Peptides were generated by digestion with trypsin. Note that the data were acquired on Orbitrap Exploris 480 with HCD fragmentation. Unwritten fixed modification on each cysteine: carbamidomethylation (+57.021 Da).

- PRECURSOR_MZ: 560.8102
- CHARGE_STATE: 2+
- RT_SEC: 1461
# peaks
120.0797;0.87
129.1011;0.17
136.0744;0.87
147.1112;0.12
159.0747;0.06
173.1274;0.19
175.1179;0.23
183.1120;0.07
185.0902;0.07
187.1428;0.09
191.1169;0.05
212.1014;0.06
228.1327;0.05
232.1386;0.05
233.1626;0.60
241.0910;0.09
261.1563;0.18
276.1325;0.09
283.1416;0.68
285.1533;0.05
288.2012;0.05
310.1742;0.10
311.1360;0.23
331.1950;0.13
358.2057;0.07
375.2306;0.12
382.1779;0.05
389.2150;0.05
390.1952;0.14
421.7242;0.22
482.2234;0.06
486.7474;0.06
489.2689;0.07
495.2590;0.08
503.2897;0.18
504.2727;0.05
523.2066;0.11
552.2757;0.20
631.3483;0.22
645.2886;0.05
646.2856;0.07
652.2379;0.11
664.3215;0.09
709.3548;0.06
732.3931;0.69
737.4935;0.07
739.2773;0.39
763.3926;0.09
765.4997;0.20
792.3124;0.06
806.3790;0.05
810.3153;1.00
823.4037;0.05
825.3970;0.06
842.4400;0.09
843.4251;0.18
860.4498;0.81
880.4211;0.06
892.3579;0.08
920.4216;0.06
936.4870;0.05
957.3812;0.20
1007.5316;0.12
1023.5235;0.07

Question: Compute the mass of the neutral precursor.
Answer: Neutral mass = 2 × (m/z − 1.00728) = 1119.606 Da.

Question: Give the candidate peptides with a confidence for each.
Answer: LFQTQQSLR (99%)

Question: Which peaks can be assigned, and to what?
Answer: 120.08 -> imm(F), 175.12 -> y1, 233.16 -> a2, 261.16 -> b2, 276.13 -> int. FQ, 288.20 -> y2, 358.21 -> y3-NH3, 375.23 -> y3, 389.22 -> b3, 421.72 -> y7-H2O++, 495.26 -> y8-H2O++, 503.29 -> y4, 631.35 -> y5, 732.39 -> y6, 842.44 -> y7-H2O, 843.43 -> y7-NH3, 860.45 -> y7, 1007.53 -> y8